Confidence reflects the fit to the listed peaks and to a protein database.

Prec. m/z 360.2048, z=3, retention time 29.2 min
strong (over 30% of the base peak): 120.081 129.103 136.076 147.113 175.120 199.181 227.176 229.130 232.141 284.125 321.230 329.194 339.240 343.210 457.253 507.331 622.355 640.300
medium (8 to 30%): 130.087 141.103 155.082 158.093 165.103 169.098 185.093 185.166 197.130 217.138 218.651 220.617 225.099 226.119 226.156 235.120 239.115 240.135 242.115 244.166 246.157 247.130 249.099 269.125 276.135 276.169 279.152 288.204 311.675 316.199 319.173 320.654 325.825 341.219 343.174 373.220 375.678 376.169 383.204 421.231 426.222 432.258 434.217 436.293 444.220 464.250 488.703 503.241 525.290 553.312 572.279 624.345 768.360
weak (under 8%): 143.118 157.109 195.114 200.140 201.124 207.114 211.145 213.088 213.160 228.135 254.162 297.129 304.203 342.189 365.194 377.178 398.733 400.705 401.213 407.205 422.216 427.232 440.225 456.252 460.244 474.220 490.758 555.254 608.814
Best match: KPLPADPQGR (99%)
Formula: C47H79N15O14
Calculated monoisotopic mass: 1077.5931 Da
Precursor mass error: -0.5 ppm
Intensity explained: 34%
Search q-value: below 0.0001
Source protein: Disintegrin and metalloproteinase domain-containing protein 15 (ADAM15, Q13444)
Taxon: Homo sapiens
Neutral mass: 1077.593 Da
Stretches of unproven order: K1-P2, P7-Q8
Fragment matches: 175.120 is y1, 232.141 is y2, 457.253 is y4, 229.130 is y4²⁺, 572.279 is y5, 427.232 is y8²⁺, 226.156 is b2, 339.240 is b3, 436.293 is b4, 218.651 is b4²⁺, 507.331 is b5, 622.355 is b6, 157.109 is y1-H2O, 158.093 is y1-NH3, 342.189 is y3-H2O, 343.174 is y3-NH3, 440.225 is y4-NH3, 220.617 is y4-NH3²⁺, 555.254 is y5-NH3, 321.230 is b3-H2O, 284.125 is int(PAD)

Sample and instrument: Species of origin: Homo sapiens. The peptides come from proteins digested with trypsin. Instrument = Q Exactive; fragmentation = HCD.